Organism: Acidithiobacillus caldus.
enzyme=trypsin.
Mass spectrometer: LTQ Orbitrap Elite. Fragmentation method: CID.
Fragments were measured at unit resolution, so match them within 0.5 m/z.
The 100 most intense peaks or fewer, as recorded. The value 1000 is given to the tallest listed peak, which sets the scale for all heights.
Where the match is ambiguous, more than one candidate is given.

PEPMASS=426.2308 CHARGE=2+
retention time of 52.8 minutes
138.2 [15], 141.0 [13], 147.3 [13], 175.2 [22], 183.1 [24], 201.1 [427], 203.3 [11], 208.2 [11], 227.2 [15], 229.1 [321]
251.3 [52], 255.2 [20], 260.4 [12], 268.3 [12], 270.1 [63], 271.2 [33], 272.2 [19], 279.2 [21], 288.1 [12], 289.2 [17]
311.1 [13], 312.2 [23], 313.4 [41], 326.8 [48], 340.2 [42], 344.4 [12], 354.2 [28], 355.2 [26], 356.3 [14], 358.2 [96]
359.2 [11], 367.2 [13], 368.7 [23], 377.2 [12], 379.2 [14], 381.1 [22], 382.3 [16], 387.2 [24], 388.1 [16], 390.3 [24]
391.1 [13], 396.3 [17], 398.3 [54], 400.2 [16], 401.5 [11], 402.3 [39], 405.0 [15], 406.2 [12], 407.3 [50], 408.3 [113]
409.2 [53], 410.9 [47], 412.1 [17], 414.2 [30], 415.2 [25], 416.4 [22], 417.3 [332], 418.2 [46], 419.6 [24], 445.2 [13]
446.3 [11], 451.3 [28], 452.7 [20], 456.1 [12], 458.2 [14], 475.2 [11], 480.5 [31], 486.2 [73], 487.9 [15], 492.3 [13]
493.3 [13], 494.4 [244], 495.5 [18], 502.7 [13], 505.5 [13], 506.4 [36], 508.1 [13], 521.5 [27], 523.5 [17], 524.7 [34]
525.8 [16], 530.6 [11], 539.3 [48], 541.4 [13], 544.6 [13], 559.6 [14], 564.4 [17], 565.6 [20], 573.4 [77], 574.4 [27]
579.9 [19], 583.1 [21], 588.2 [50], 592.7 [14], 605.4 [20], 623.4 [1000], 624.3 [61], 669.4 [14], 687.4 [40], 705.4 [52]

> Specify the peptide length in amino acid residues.
It has 7 residues.

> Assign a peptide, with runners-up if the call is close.
1. DLESFLK (very strong)

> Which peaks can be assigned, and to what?
ion	m/z
y5	623.4
a2	201.1
parent-H2O 2+	417.3
b2	229.1
y4	494.4
b3	358.2
y5 iso1	624.3
b6	705.4
y3	407.3
b3-H2O	340.2
b6-H2O	687.4
y3-NH3	390.3
y4 iso1	495.5
b3 iso1	359.2

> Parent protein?
Thiol:disulfide interchange protein (BAE27_10760, A0A1E7YL24), residues 266 to 272.

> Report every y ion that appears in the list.
y3, y4 and y5.

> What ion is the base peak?
m/z 623.4 is identified as y5, representing the last 5 residues (ESFLK), charge 1+.

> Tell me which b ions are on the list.
b2, b3 and b6.